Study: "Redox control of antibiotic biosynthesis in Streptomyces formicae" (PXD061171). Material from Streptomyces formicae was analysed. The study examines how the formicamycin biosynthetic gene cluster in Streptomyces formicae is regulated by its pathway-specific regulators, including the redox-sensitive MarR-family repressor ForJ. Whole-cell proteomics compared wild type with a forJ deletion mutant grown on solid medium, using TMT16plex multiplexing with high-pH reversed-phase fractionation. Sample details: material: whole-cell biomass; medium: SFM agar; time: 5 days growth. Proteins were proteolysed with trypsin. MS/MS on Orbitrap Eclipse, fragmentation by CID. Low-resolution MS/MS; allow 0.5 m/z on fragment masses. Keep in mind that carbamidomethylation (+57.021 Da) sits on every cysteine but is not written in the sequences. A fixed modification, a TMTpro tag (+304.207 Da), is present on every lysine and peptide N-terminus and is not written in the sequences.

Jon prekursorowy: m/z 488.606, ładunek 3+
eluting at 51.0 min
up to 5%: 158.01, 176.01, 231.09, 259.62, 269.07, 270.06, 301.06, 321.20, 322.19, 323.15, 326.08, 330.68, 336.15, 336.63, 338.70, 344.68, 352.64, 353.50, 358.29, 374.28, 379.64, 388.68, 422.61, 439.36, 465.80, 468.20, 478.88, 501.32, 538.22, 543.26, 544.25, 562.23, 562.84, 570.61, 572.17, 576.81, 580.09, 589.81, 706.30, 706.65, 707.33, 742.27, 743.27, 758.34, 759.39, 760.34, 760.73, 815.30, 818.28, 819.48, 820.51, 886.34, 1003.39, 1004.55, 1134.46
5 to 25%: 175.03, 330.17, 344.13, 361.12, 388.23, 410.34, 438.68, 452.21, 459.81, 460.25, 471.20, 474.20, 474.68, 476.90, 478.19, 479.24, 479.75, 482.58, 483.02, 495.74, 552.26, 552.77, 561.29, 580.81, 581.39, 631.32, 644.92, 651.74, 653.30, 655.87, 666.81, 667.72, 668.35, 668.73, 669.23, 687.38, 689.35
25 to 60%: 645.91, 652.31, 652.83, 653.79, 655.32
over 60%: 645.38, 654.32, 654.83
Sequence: RGWAQSIGER
Estimated confidence: 99%
Mods: only the fixed ones
Elemental formula: C57[13C]7H103N19[15N]2O18
Observed mass: 1462.796 Da
Peak assignments: 175.03 y1, 361.12 y3, 474.20 y4, 561.29 y5, 689.35 y6, 760.34 y7, 1003.39 y9, 388.23 b4²⁺, 452.21 b5²⁺, 495.74 b6²⁺, 552.26 b7²⁺, 580.81 b8²⁺, 645.38 b9²⁺, 344.13 y3-NH3, 501.32 b2-NH3, 687.38 b3-NH3, 758.34 b4-NH3, 482.58 prec-H2O³⁺, 562.23 y5 isotope, 759.39 b4-NH3 isotope, 1004.55 y9 isotope